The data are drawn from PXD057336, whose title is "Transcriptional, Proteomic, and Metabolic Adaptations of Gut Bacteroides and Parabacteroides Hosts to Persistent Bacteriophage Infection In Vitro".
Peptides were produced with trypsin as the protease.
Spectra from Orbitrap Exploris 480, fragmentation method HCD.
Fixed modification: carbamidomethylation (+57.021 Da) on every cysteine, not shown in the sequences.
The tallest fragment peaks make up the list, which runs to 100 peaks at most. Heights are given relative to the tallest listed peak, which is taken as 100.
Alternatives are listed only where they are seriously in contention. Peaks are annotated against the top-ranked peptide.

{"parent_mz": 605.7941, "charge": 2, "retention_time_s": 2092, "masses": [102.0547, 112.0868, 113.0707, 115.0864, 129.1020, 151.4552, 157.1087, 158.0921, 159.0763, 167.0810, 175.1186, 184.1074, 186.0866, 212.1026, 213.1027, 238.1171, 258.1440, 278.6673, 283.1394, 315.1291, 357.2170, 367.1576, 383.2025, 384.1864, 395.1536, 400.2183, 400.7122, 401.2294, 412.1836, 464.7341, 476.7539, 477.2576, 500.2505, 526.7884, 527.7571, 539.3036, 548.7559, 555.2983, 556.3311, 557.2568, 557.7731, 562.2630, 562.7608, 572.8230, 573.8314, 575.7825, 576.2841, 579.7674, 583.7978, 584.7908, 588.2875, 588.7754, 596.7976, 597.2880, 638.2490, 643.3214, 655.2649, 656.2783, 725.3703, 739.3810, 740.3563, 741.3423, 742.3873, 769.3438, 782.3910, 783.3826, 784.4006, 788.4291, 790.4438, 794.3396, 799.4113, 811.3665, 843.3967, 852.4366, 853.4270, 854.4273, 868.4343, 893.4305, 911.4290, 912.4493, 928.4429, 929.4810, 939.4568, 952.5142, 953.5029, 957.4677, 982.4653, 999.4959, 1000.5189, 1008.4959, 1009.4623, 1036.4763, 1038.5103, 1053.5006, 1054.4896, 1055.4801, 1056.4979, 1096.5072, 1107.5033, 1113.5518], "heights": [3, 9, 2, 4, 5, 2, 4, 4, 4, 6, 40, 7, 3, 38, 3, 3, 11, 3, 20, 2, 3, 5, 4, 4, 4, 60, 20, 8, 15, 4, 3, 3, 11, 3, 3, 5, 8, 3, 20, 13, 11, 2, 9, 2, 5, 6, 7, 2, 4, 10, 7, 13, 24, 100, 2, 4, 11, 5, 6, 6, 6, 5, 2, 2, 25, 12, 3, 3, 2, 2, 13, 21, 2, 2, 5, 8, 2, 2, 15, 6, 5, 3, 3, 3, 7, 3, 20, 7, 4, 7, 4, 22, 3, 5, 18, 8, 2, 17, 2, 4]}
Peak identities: y1 +R 175.12, y4 +RPQ 556.33, y6 +GE 742.39, y7 +G 799.41, y7++ 400.22, y8 +E 928.44, y8++ 464.73, y9 +A 999.50, y9++ 500.25, y10 +N 1113.55, b2 +PN 212.10, b3 +A 283.14, b4 +E 412.18, b7 +GGE 655.26, b8 +R 811.37, b10 +PQ 1036.48, y1-H2O 157.11, y1-NH3 158.09, y3-NH3 383.20, y4-NH3 539.30, y6-NH3 725.37, y7-NH3 782.39, y8-NH3 911.43, y9-NH3 982.47, y10-NH3 1096.51, y10-NH3++ 548.76, b4-NH3 395.15, b7-NH3 638.25, b8-NH3 794.34, a2 184.11, a4 384.19, p-H2O++ 596.80, p-NH3++ 597.29, internal NA 186.09, internal NAE 315.13, immonium E 102.05, immonium R-NH3 112.09
Shortlist:
#1 PNAEGGERPQR	90%
Formula: C48H79N19O18
Mass error: -9.4 ppm
Matched intensity: 63%
Backbone bonds with an ion: 8 of 10
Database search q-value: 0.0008
Peptide ends: one end was not made by the enzyme
Residues the ladder does not order: G6-E7, P9-Q10